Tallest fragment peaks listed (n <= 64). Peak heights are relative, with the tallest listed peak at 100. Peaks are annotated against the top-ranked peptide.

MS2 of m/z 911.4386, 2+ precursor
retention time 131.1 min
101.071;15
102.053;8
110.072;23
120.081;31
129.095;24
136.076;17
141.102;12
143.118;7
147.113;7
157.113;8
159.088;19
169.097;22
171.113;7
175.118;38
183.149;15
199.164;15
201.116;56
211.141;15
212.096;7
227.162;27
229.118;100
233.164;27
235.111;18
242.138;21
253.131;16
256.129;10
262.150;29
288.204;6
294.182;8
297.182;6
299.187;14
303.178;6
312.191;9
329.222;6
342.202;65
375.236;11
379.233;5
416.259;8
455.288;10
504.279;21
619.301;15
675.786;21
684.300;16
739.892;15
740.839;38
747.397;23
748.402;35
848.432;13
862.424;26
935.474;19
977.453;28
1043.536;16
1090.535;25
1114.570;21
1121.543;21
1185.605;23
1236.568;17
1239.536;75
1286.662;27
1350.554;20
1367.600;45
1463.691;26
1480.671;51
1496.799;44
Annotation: 101.071 [immonium Q]; 175.118 [y1]; 229.118 [b2]; 288.204 [y2]; 342.202 [b3]; 375.236 [y3]; 455.288 [b4]; 504.279 [y4]; 619.301 [y5]; 675.786 [y11-NH3^2]; 684.300 [y11^2]; 740.839 [y12^2]; 747.397 [y6]; 862.424 [y7]; 977.453 [y8]; 1090.535 [y9]; 1239.536 [y10]; 1350.554 [y11-NH3]; 1367.600 [y11]; 1480.671 [y12]
Candidates:
1. DLILQC[Methylthio]LDDKDESIR (99%)
PTMs: methylthio (MMTS) blocking on C6
Molecular formula: C75H128N20O28S2
Monoisotopic mass: 1820.8648 Da
Precursor error: -1.2 ppm
Bond coverage: 13 of 14
Order taken from the database: D1-L2

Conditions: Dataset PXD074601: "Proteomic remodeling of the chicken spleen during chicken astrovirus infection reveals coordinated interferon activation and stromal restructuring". Origin (species): Gallus gallus. Proteolysis: trypsin. What were the spectra measured on? Q Exactive.